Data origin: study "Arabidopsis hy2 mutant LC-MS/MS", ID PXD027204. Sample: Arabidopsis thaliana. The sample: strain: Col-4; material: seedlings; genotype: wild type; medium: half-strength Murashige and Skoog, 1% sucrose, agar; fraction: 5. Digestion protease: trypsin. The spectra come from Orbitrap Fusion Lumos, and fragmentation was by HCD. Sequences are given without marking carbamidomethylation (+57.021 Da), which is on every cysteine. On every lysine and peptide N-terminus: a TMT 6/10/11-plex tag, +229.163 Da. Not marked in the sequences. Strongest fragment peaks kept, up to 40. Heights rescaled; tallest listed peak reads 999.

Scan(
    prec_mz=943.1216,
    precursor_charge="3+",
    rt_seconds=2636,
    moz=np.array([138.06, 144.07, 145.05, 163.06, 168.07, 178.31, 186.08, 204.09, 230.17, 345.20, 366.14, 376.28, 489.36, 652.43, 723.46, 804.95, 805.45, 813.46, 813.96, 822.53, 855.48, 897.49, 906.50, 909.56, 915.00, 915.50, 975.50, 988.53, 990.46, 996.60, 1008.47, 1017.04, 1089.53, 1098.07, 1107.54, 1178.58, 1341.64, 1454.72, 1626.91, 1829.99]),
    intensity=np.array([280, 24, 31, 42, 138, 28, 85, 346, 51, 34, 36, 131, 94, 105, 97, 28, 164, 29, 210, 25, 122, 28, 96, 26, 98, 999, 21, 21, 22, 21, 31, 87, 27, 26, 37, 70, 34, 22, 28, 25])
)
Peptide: DAN(HexNAc2Hex4Fuc1)TSSVAYIK
Probability: 90%
Other candidates: none
Chemical formula: C112[13C]8H197N17[15N]2O57 | Theoretical neutral mass: 2826.3310 Da | Bond coverage: 8 of 10
Matched peaks:
* 376.28 = y1
* 489.36 = y2
* 652.43 = y3
* 723.46 = y4
* 822.53 = y5
* 909.56 = y6
* 996.60 = y7
* 345.20 = b1
* 975.50 = b8
* 138.06 = HexNAc fragment oxonium
* 144.07 = HexNAc fragment oxonium
* 168.07 = HexNAc-2H2O oxonium
* 186.08 = HexNAc-H2O oxonium
* 204.09 = HexNAc oxonium
* 366.14 = HexHexNAc oxonium
* 813.96 = Y0++
* 915.50 = Y1++
* 988.53 = Y1+Fuc++
* 1017.04 = Y2++
* 1098.07 = Y3++
* 1626.91 = Y0
* 1829.99 = Y1
* 230.17 = cleaved tag